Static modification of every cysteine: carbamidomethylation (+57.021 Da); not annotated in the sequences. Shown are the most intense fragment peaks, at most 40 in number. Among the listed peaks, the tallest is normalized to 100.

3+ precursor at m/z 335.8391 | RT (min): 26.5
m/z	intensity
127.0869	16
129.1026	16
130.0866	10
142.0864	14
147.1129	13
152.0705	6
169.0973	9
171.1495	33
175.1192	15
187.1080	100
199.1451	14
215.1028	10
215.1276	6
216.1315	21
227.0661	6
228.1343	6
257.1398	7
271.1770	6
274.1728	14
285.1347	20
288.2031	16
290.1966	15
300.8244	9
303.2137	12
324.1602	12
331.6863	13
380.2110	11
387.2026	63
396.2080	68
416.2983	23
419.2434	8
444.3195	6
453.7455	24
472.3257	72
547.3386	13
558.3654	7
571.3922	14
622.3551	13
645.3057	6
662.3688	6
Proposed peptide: DVEDMLRK
Confidence: near certain, 99%
Theoretical neutral mass: 1004.4961 Da | Error: -0.6 ppm | Share of listed intensity explained: 48% | Bonds covered: 6 of 7 | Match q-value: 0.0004 | Protein: Calcium-binding protein A (cbpA, P42529) | Residues: 8-15 | Protein's organism: Dictyostelium discoideum
Matched peaks: y1 +K = 147.1129 | y2 +R = 303.2137 | y3 +L = 416.2983 | y4 +M = 547.3386 | y4^2 = 274.1728 | y5 +D = 662.3688 | y5^2 = 331.6863 | y6^2 +E = 396.2080 | b2 +DV = 215.1028 | y1-H2O = 129.1026 | y1-NH3 = 130.0866 | y6-H2O^2 = 387.2026 | a2 = 187.1080

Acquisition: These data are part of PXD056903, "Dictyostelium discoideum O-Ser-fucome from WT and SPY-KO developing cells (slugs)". The sample was sourced from Dictyostelium discoideum. Sample conditions: strain: AX3; genotype: wild type; treatment: immunoprecipitation with anti-O-Ser-fucose antibody; extract: anti-FOS immunoprecipitate. Peptides were produced with trypsin as the protease. Fragment spectra were generated by HCD and measured on Q Exactive Plus.